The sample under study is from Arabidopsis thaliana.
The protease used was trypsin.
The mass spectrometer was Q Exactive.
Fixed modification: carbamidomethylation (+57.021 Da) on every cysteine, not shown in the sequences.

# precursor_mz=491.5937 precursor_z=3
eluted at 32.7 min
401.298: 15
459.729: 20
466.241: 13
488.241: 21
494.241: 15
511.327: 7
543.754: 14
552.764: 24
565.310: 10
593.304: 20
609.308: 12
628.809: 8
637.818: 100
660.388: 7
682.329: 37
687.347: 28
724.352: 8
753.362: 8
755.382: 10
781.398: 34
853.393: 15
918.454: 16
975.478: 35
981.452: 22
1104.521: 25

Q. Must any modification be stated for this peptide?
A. None to report.

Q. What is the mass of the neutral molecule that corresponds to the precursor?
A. 1471.759 Da, obtained as 3 × (m/z − 1.00728).

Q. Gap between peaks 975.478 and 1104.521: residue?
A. With a residue mass of 129.043, glutamate (E) matches the gap of 129.043.

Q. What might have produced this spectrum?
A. VVGLEGHVMEQFK
Probability: 0.99

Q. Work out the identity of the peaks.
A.
  682.33 y5
  781.40 y6
  918.45 y7
  459.73 y7(2+)
  975.48 y8
  488.24 y8(2+)
  1104.52 y9
  552.76 y9(2+)
  609.31 y10(2+)
  637.82 y11(2+)
  687.35 y12(2+)
  543.75 y9-18(2+)
  628.81 y11-18(2+)

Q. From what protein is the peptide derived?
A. (thale cress) hypothetical protein (AT9943_LOCUS12109, A0A7G2EQP0), residues 85 to 97; number of other genes with the same peptide: 3.

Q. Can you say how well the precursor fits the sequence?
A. The calculated value is m/z 491.5904, and the resulting error is +6.7 ppm.

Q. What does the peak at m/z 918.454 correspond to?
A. m/z: 918.454 | Ion: y7 | Description: the last 7 residues (HVMEQFK), charge 1+

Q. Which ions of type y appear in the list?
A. y5, y6, y7, y8, y9, y10, y11 and y12.